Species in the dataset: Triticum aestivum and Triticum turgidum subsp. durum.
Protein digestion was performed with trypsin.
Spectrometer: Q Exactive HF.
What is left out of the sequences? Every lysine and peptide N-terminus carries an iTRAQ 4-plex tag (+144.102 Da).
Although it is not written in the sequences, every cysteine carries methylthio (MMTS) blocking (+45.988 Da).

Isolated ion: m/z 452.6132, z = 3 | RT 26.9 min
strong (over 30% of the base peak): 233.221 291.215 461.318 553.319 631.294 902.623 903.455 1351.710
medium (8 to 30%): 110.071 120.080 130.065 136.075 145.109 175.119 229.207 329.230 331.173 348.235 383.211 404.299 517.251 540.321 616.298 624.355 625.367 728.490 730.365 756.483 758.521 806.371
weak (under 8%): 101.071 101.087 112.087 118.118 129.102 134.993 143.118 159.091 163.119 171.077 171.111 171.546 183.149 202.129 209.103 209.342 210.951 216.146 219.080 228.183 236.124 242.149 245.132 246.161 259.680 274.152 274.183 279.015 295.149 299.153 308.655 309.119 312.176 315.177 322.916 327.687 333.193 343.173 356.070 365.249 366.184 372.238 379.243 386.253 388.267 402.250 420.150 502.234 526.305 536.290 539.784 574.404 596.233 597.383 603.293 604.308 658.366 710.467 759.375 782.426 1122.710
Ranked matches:
1) AIPNNQIIGK, probability 0.90
Modifications: only the fixed ones | Elemental formula: C55[13C]6H106N16[15N]2O16 | Monoisotopic mass: 1354.8176 Da | Error: +0.1 ppm | Backbone bonds with an ion: 7 of 9 | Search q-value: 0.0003 | Organism: Triticum turgidum
Annotated peaks:
101.071: imm Q
145.109: intact tag
216.146: b1
291.215: y1
329.230: b2
348.235: y2
461.318: y3
540.321: b4
574.404: y4
782.426: b6
Further peaks fit a co-eluting peptide: GEWNVAGIAHR, 3+, precursor 451.91. Ions: y1 175.119, y2 312.176, b2 331.173, y3 383.211, b3 517.251, y5 553.319, y6 624.355, b4 631.294, b5 730.365